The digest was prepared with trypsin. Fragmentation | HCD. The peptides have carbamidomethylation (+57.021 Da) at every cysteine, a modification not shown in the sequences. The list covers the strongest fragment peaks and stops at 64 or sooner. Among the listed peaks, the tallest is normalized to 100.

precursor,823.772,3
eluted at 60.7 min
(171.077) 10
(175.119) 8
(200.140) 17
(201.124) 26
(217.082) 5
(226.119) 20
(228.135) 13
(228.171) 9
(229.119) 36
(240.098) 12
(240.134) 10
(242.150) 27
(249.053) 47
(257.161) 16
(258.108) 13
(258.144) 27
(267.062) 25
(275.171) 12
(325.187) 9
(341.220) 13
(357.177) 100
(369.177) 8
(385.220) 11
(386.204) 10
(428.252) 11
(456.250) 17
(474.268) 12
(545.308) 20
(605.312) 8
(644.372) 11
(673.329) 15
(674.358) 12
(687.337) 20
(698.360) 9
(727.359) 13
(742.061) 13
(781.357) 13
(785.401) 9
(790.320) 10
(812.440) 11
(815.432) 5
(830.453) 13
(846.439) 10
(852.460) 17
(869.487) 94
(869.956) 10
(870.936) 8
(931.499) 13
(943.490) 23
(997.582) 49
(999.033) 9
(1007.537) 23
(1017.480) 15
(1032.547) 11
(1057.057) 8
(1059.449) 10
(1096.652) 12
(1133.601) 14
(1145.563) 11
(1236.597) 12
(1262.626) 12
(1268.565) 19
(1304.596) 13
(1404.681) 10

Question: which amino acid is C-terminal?
Lysine [K].

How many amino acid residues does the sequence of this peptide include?
It has 22 residues.

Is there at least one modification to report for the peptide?
No modification to report.

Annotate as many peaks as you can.
275.17  y2
474.27  y4
545.31  y5
644.37  y6
869.49  y8
997.58  y9
1096.65  y10
812.44  y15++
869.96  y16++
943.49  y17++
1007.54  y18++
1057.06  y19++
229.12  b2
357.18  b3
456.25  b4
846.44  b7
1236.60  b11
687.34  b12++
257.16  y2-H2O
258.14  y2-NH3
385.22  y3-H2O
386.20  y3-NH3
852.46  y8-NH3
674.36  y12-NH3++
999.03  y18-NH3++
201.12  a2
428.25  a4
200.14  int(QV-CO)
226.12  int(PQ)
228.14  int(QV)
228.17  int(VK)
240.10  int(EQ-H2O)
242.15  int(VAA)
258.11  int(EQ)
325.19  int(PQV)

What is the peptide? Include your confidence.
VEQVKFDATSMHVKPQVAAQQK
Estimated probability: 0.99

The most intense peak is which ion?
For m/z 357.177, the assignment is b3: the first 3 residues (VEQ), charge 1+.

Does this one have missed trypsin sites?
Yes, 1: after K5.

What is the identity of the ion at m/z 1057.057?
m/z 1057.057 is identified as y19++, representing the last 19 residues (VKFDATSMHVKPQVAAQQK), charge 2+.